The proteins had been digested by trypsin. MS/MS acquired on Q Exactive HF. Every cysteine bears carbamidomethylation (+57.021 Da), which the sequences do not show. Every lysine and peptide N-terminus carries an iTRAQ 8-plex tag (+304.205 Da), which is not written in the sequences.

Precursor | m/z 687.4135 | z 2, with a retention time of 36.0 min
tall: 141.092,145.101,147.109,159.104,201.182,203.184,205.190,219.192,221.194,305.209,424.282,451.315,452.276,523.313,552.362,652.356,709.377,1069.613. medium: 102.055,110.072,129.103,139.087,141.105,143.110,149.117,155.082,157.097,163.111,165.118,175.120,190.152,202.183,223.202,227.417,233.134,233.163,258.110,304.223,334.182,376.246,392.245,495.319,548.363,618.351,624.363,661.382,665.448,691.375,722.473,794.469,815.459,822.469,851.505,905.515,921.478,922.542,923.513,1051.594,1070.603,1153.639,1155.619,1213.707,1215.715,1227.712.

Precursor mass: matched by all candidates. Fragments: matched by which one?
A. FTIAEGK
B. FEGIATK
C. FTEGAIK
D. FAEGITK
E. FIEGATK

Answer: D
In terms of matched b and y ions, the counts are 4 for A, 6 for B, 4 for C, 12 for D and 6 for E.

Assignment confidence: 0.99
Fragment annotation: E immonium = 102.055, tag ion = 305.209, a1 = 424.282, y1 = 451.315, b1 = 452.276, a2 = 495.319, b2 = 523.313, y2 = 552.362, a3 = 624.363, b3 = 652.356, y3 = 665.448, b4-H2O = 691.375, b4 = 709.377, y4 = 722.473, a5 = 794.469, b5 = 822.469, y5 = 851.505, y6-NH3 = 905.515, y6 = 922.542, b6 = 923.513